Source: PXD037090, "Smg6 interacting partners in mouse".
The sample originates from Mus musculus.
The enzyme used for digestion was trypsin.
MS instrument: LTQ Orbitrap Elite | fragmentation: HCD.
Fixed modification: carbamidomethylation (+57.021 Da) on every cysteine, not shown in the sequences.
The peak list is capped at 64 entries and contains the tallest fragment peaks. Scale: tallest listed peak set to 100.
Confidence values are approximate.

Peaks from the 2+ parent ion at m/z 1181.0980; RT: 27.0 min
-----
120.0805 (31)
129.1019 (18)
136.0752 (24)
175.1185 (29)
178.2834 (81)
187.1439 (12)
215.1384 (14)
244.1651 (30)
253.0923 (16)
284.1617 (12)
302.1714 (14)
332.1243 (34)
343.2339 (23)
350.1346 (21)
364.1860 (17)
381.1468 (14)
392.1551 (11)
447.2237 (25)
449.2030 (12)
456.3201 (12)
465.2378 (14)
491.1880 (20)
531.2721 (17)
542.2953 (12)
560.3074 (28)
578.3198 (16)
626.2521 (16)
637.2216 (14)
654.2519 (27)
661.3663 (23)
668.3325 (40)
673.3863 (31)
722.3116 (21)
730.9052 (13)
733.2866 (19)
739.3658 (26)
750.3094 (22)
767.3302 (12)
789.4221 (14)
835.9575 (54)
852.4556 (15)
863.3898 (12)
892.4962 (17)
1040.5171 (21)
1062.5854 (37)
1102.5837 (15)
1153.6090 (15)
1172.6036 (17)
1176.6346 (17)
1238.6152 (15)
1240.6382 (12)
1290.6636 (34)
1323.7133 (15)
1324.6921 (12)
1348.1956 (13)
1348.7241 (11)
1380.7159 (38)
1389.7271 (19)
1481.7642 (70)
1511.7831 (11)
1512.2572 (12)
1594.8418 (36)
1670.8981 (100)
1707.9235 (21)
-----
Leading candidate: FDNNYLITGFNPILAHASEPK, 99%
Elemental formula: C109H161N27O32
Calculated mass: 2360.1801 Da
Intensity explained: 40%
Bonds covered: 13 of 20
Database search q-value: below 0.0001
Taxon: Mus musculus
Residues the ladder does not order: F1-N4, P12-I13, A17-E19, P20-K21
Fragment matches: 244.1651: y2+, 531.2721: y5+, 668.3325: y6+, 739.3658: y7+, 852.4556: y8+, 1062.5854: y10+, 1176.6346: y11+, 1323.7133: y12+, 1380.7159: y13+, 1481.7642: y14+, 1594.8418: y15+, 1707.9235: y16+, 491.1880: b4+, 654.2519: b5+, 767.3302: b6+, 129.1019: y1-H2O+, 789.4221: y15-NH3++, 637.2216: b5-NH3+, 750.3094: b6-NH3+, 863.3898: b7-NH3+, 626.2521: a5+, 392.1551: internal-NNY, 120.0805: Imm-F, 136.0752: Imm-Y
Probable second peptide in the scan: TLSYLLPAIVHINHQPFLER (2+, m/z 1181.16): 175.1185: y1+, 215.1384: b2+, 302.1714: b3+, 661.3663: y5+, 1040.5171: y8+, 1153.6090: y9+, 1290.6636: y10+, 1389.7271: y11+, 1670.8981: y14+